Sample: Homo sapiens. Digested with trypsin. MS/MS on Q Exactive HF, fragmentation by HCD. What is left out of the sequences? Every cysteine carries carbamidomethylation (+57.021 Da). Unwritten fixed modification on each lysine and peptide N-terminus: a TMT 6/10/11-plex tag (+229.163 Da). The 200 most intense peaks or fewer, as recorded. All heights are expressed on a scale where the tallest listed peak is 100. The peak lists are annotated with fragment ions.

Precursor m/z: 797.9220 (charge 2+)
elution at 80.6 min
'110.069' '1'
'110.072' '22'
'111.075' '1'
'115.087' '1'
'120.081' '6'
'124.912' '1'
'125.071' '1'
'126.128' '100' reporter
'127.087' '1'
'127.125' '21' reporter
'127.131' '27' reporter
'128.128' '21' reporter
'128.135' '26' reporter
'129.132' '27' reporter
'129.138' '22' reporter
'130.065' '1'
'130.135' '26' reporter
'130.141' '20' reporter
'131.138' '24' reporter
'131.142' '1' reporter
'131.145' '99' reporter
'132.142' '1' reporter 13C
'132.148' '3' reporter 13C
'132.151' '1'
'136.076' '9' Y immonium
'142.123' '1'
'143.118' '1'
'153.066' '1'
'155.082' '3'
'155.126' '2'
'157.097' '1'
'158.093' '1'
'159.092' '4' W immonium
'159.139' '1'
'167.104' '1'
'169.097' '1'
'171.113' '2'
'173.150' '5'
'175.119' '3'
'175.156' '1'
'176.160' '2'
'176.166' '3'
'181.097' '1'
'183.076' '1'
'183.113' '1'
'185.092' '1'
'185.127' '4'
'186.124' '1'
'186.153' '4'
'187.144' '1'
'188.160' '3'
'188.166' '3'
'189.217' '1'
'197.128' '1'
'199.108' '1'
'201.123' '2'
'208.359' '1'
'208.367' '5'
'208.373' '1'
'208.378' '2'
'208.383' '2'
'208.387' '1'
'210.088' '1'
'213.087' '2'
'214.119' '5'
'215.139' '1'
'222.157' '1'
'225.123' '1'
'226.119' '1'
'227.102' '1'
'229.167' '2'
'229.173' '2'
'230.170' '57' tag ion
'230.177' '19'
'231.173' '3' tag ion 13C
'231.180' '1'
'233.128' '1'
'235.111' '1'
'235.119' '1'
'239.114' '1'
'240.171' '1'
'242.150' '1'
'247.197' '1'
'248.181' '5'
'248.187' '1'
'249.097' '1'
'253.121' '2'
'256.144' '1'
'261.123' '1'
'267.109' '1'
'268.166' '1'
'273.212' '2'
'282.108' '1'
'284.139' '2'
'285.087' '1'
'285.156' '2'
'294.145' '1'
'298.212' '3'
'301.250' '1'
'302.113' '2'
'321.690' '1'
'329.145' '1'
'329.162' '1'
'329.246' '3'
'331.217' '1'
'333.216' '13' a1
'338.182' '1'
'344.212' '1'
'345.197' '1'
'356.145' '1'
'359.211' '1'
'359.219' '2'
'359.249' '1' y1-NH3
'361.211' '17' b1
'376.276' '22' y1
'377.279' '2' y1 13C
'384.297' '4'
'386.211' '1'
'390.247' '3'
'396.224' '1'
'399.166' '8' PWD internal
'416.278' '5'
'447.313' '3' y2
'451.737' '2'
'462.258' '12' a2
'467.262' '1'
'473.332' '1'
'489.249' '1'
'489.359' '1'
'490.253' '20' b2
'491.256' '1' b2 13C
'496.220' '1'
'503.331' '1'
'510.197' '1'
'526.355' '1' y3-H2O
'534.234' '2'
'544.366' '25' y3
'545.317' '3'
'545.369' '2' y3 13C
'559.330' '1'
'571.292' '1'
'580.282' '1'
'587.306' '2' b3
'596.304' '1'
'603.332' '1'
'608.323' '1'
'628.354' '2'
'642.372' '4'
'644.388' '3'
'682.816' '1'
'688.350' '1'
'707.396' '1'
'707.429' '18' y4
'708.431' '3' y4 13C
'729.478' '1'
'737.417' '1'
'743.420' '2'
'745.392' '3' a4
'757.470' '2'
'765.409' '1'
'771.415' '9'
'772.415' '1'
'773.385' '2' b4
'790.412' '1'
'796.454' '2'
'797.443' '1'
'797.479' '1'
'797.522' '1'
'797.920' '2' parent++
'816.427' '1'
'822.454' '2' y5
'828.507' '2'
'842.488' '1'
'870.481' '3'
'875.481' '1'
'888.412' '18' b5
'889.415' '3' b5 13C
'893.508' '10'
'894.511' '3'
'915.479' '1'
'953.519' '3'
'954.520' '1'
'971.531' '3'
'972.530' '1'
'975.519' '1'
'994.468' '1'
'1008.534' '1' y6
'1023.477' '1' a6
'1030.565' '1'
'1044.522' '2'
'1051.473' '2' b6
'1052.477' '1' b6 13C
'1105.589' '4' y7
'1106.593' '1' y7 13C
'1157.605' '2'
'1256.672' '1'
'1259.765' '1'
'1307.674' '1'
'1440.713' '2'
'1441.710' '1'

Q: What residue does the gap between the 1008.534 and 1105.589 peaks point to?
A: The gap is 97.055, which matches proline (P), residue mass 97.053.

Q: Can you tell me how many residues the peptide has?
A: 9 residues in total.

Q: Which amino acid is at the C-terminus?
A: Lysine (K).

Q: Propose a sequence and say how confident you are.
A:
1. MEPWDYPAK | 99%

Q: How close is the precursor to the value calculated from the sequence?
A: Calculated m/z 797.9206 implies an error of +1.7 ppm.